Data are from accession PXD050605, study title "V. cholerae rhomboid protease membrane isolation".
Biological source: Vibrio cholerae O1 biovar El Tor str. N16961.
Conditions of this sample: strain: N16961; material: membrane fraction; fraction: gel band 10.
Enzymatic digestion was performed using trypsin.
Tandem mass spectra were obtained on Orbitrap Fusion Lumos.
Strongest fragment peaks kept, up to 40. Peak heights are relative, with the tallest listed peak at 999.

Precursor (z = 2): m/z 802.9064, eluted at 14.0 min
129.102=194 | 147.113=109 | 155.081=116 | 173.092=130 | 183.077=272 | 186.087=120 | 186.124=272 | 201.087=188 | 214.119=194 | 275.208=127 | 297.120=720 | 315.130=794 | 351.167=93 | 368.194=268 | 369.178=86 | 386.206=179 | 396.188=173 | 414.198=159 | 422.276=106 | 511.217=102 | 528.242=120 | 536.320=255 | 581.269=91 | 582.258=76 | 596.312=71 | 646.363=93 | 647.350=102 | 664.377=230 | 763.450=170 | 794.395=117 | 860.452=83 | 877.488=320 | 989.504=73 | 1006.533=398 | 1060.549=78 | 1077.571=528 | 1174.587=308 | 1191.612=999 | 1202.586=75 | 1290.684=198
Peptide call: EANVNAENVQNFKK (99%)
Molecular formula: C68H109N21O24
Mass error: +1.8 ppm
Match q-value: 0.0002
Protein match: Probable D-methionine-binding lipoprotein MetQ (metQ, Q9KTJ7)
Location: 233-246
Organism: Vibrio cholerae
Measured neutral mass: 1603.798 Da
Annotated peaks: [(129.102, "y1-H2O"), (147.113, "y1"), (173.092, "a2"), (183.077, "b2-H2O"), (186.087, "AN internal"), (186.124, "NV-CO internal"), (201.087, "b2"), (214.119, "NV internal"), (275.208, "y2"), (297.120, "b3-H2O"), (315.130, "b3"), (386.206, "a4"), (396.188, "b4-H2O"), (414.198, "b4"), (422.276, "y3"), (511.217, "b5-NH3"), (528.242, "b5"), (536.320, "y4"), (581.269, "b6-H2O"), (582.258, "b6-NH3"), (596.312, "y10²⁺"), (647.350, "y5-NH3"), (664.377, "y5"), (763.450, "y6"), (794.395, "parent-NH3²⁺"), (877.488, "y7"), (989.504, "y8-NH3"), (1006.533, "y8"), (1060.549, "y9-NH3"), (1077.571, "y9"), (1174.587, "y10-NH3"), (1191.612, "y10"), (1290.684, "y11")]